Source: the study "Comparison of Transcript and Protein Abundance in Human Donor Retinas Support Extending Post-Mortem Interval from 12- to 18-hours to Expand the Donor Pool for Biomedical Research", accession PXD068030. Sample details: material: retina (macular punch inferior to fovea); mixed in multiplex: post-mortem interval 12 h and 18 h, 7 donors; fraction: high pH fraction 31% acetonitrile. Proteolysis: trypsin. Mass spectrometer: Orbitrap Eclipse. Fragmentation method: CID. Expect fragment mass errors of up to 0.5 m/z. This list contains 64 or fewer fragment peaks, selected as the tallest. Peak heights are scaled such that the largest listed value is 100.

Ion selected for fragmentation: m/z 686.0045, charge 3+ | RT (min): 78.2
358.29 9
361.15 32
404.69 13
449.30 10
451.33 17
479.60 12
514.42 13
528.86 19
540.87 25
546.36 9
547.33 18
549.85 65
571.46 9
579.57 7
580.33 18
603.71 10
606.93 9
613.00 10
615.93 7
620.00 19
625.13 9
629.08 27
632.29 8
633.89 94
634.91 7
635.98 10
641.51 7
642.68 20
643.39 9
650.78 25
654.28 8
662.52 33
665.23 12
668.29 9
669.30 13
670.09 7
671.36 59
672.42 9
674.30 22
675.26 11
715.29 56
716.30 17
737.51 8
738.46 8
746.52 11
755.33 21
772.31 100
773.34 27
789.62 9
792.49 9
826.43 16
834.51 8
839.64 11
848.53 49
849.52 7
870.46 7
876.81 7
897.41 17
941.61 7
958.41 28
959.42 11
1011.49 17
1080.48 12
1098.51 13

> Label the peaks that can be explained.
358.29 is y6^2, 361.15 is y3, 479.60 is y8^2, 540.87 is b7-18^2, 547.33 is y4, 549.85 is b7^2, 580.33 is y10^2, 615.93 is y11^2, 633.89 is b8-18^2, 654.28 is b2, 662.52 is b9-18^2, 671.36 is b9^2, 715.29 is y6, 716.30 is y6 isotope, 746.52 is b11-18^2, 755.33 is b3 or b11^2, 772.31 is y7, 773.34 is y7 isotope, 826.43 is b4, 848.53 is b12^2, 876.81 is b13^2, 897.41 is b5, 941.61 is b14^2, 958.41 is y8, 959.42 is y8 isotope, 1011.49 is b6, 1080.48 is b7-18, 1098.51 is b7

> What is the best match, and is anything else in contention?
(tmtpro)-YWTAANSWGPAWGER, 0.99

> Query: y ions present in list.
y3, y4, y6, y7, y8, y10 and y11.

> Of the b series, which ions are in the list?
b2, b4, b5, b6, b7, b9, b12, b13 and b14.

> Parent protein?
Tubulointerstitial nephritis antigen-like (TINAGL1, Q9GZM7), residues 420 to 434.